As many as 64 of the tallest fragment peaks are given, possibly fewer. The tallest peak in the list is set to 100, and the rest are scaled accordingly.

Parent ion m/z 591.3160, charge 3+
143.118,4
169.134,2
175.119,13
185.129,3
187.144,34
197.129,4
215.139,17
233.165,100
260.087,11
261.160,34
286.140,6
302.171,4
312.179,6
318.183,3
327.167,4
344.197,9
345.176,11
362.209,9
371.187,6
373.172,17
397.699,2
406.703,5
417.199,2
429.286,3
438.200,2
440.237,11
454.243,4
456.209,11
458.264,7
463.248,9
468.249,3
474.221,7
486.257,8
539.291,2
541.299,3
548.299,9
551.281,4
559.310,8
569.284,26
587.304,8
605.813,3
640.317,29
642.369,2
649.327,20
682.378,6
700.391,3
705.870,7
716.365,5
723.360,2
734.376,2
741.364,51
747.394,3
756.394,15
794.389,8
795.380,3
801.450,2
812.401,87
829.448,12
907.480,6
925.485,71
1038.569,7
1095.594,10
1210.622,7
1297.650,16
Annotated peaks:
y_1: 175.119
IA internal: 185.129
LT-CO internal: 187.144
LT-H2O internal: 197.129
LT internal: 215.139
a_2: 233.165
SDG internal: 260.087
b_2: 261.160
DGI internal: 286.140
TLS internal: 302.171
y_2: 312.179
b_3-H2O: 344.197
b_3: 362.209
y_6++: 371.187
LSDG internal: 373.172
y_7-H2O++: 397.699
y_7++: 406.703
TLSD internal: 417.199
y_3: 440.237
y_8-H2O++: 454.243
y_8++: 463.248
y_10-H2O++: 539.291
y_10++: 548.299
y_4: 569.284
y_11++: 605.813
y_5: 640.317
y_12++: 649.327
y_13++: 705.870
b_7-H2O: 716.365
y_6-H2O: 723.360
b_7: 734.376
y_6: 741.364
y_14-H2O++: 747.394
y_14++: 756.394
y_7-H2O: 794.389
y_7-NH3: 795.380
y_7: 812.401
b_8-H2O: 829.448
y_8-H2O: 907.480
y_8: 925.485
y_9: 1038.569
y_10: 1095.594
y_11: 1210.622
y_12: 1297.650
Best match: FLTLSDGIIATAEQHR (high, 99%)
Modified residues: none
Formula: C78H126N22O25
Error: -0.2 ppm
Explained intensity: 88%
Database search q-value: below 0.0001
Source protein: 2-methylcitrate dehydratase (Pden_1348, A1B1Q8)
Location: 452-467
Precursor neutral mass: 1770.926 Da
Residues whose order the peaks leave open: F1-L2

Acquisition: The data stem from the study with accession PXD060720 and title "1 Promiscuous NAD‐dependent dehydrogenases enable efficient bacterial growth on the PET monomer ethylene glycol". Species: Paracoccus denitrificans SD1. Sample details: material: cells. The protein sample was treated with trypsin for digestion. Acquisition: HCD on Orbitrap Exploris 480.